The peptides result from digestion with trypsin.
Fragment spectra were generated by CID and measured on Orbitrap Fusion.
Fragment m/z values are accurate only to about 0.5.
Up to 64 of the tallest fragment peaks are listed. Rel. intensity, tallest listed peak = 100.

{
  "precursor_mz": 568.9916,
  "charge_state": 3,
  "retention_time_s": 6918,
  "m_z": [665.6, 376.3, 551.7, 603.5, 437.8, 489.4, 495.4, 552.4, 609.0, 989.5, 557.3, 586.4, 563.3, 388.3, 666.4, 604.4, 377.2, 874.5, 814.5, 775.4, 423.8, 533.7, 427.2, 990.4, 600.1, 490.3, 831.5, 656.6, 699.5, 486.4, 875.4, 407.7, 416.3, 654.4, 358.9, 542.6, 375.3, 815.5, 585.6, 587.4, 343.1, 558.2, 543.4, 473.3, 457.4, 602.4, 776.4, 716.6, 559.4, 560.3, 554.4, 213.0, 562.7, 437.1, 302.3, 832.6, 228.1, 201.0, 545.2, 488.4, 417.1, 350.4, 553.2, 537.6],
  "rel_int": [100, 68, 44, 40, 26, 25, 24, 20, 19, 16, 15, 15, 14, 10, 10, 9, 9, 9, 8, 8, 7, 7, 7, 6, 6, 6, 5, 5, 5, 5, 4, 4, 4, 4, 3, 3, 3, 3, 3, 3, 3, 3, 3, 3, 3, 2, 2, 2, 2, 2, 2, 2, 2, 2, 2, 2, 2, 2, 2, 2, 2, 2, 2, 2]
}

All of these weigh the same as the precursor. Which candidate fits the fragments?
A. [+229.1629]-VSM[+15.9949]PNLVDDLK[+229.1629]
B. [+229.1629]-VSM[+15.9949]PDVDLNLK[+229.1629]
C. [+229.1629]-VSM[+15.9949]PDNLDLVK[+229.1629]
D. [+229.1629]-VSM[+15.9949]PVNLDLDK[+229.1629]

Option: B; peptide: [+229.1629]-VSM[+15.9949]PDVDLNLK[+229.1629]. Matched b and y ions: 6 for A, 12 for B, 4 for C and 8 for D.

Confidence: very high, 99%
Peak assignments:
mz,ion
302.3,y3²⁺
358.9,y4²⁺
376.3,y1
377.2,y1 M+1
388.3,a2 or b5²⁺
437.8,b6²⁺
489.4,y2
490.3,y2 M+1
495.4,b7²⁺
551.7,b8²⁺
563.3,b3
586.4,y3-NH3
587.4,y3-NH3 M+1
603.5,y3
604.4,y3 M+1
609.0,b9²⁺
665.6,b10²⁺
699.5,y4-NH3
716.6,y4
775.4,b5
776.4,b5 M+1
814.5,y5-NH3
815.5,y5-NH3 M+1
831.5,y5
832.6,y5 M+1
874.5,b6
875.4,b6 M+1
989.5,b7
990.4,b7 M+1